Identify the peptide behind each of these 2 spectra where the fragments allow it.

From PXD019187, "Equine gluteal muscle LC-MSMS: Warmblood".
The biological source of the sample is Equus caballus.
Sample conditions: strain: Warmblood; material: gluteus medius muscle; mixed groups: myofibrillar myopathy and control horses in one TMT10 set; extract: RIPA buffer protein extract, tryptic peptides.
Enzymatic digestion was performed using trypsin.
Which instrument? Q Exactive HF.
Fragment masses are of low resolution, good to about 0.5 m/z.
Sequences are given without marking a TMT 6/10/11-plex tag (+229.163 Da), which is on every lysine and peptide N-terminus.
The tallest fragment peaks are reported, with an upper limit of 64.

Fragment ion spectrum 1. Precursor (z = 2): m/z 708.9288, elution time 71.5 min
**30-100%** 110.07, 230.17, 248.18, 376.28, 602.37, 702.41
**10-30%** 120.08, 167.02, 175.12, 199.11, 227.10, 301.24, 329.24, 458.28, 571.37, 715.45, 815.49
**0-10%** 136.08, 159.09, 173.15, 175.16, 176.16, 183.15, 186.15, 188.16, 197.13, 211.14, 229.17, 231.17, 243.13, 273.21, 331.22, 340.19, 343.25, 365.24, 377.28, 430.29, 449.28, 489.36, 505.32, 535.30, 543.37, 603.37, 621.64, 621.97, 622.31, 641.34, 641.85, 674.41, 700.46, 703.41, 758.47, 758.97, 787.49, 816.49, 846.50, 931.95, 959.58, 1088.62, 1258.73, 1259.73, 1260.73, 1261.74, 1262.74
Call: VEM(ox)LRLALAR
Reliability: very low, 25%
Other contenders: AGEQSILLK (very low, 15%)
Another sequence also explains some of the peaks.
Fragment annotation for the first candidate:
- y1, 175.12
- y2-NH3, 229.17
- a1, 301.24
- b1, 329.24
- b2, 458.28
- y5, 543.37
- a5, 846.50
- y9, 1088.62

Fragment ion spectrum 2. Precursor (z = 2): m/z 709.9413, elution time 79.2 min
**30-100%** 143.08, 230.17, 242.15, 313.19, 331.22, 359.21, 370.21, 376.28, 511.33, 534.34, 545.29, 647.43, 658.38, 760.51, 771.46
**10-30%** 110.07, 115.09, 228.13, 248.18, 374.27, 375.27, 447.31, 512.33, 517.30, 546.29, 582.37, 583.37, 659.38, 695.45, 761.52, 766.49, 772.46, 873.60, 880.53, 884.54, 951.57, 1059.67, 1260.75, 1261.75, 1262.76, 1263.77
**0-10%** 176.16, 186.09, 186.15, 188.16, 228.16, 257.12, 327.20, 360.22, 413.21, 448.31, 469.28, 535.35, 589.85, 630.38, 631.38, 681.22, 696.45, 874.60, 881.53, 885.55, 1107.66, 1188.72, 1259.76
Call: EWLLLSAK as its M+1 isotope
Reliability: high, 90%
Formula: C62[13C]8H114N12[15N]2O16
Theoretical neutral mass: 1416.8746 Da
Fragment annotation:
- a1, 331.22
- b1, 359.21
- b1 M+1, 360.22
- y1, 376.28
- y2, 447.31
- y2 M+1, 448.31
- a2 or y3-NH3, 517.30
- y3, 534.34
- y3 M+1, 535.35
- b2, 545.29
- b2 M+1, 546.29
- a3, 630.38
- y4, 647.43
- b3, 658.38
- b3 M+1, 659.38
- y5, 760.51
- y5 M+1, 761.52
- b4, 771.46
- b4 M+1, 772.46
- y6, 873.60
- y6 M+1, 874.60
- b5, 884.54
- b5 M+1, 885.55
- y7, 1059.67